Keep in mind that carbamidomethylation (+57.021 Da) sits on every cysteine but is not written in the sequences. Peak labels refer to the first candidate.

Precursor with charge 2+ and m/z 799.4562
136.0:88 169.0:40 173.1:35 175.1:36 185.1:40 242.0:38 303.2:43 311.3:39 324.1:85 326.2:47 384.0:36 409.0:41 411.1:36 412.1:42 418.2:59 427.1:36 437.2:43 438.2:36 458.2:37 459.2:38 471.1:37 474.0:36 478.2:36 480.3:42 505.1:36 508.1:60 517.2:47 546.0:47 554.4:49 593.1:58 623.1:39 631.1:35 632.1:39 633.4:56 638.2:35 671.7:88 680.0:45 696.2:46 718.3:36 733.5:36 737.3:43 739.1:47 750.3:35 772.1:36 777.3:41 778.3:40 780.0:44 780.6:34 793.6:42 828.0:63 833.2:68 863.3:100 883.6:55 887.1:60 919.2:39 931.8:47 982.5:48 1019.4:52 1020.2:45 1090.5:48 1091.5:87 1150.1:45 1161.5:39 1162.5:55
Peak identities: {"y2": 303.2, "b3": 324.1, "y3": 418.2, "b4": 437.2, "b5": 508.1, "y4": 517.2, "y6": 777.3, "y8": 1019.4, "y9": 1090.5, "y10": 1161.5}
Candidate: (pyro)-QLVLAANQFIVDRK, 0.99
Modifications: cyclisation to pyroglutamate on the N-terminus
Chemical formula: C73H120N20O20
Precursor error: -0.6 ppm
Share of listed intensity explained: 17%
From protein: Glycogen debranching enzyme, putative (Tery_2589, Q111N8)
Position in protein: 327-340
Neutral mass: 1596.898 Da
Order taken from the database: Q1-V3, N7-Q8, F9-I10, R13-K14

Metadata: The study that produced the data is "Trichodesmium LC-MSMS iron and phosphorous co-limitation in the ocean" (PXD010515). The sample under study is from Trichodesmium erythraeum IMS101. Sample details: strain: IMS101. The digestion used trypsin. Spectrometer: Orbitrap Fusion. Fragment tolerance: 0.5 m/z.